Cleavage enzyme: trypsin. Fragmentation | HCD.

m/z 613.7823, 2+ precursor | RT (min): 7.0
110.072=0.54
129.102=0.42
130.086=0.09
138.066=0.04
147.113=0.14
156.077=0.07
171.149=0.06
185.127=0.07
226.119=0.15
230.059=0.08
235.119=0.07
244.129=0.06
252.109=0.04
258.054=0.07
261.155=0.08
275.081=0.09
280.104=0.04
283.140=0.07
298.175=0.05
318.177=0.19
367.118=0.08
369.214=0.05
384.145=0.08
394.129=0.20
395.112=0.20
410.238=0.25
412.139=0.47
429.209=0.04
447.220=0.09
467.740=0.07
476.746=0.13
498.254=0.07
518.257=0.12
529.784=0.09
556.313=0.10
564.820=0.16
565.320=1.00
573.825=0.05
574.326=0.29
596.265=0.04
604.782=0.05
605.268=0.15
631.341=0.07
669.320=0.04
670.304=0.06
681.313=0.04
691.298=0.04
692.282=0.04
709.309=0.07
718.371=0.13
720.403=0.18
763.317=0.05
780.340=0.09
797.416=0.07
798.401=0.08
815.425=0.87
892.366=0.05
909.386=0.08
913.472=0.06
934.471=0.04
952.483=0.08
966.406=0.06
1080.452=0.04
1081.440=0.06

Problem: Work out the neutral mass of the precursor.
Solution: M = (m/z − 1.00728) × 2 = 1225.550 Da.

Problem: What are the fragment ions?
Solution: 147.113 [y(1)+ +K], 261.155 [y(2)+ +N], 318.177 [y(3)+ +G], 447.220 [y(4)+ +E], 518.257 [y(5)+ +A], 631.341 [y(6)+ +L], 718.371 [y(7)+ +S], 815.425 [y(8)+ +P], 952.483 [y(9)+ +H], 476.746 [y(9)++], 275.081 [b(2)+ +C(cam)N], 412.139 [b(3)+ +H], 709.309 [b(6)+ +PSL], 780.340 [b(7)+ +A], 909.386 [b(8)+ +E], 966.406 [b(9)+ +G], 1080.452 [b(10)+ +N], 129.102 [y(1)-H2O+], 130.086 [y(1)-NH3+], 244.129 [y(2)-NH3+], 429.209 [y(4)-H2O+], 797.416 [y(8)-H2O+], 798.401 [y(8)-NH3+], 934.471 [y(9)-H2O+], 467.740 [y(9)-H2O++], 258.054 [b(2)-NH3+], 394.129 [b(3)-H2O+], 395.112 [b(3)-NH3+], 691.298 [b(6)-H2O+], 692.282 [b(6)-NH3+], 763.317 [b(7)-NH3+], 892.366 [b(8)-NH3+], 384.145 [a(3)+], 681.313 [a(6)+], 604.782 [p-H2O++], 605.268 [p-NH3++], 185.127 [int(LA)], 235.119 [int(HP)], 252.109 [int(NH)], 298.175 [int(PSL)], 369.214 [int(PSLA)], 498.254 [int(PSLAE)], 110.072 [H immonium]

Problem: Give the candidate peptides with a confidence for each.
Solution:
  C(cam)NHPSLAEGNK (prob. 99%)

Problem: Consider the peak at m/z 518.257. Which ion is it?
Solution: m/z 518.257: y(5)+, the last 5 residues (AEGNK), charge 1+.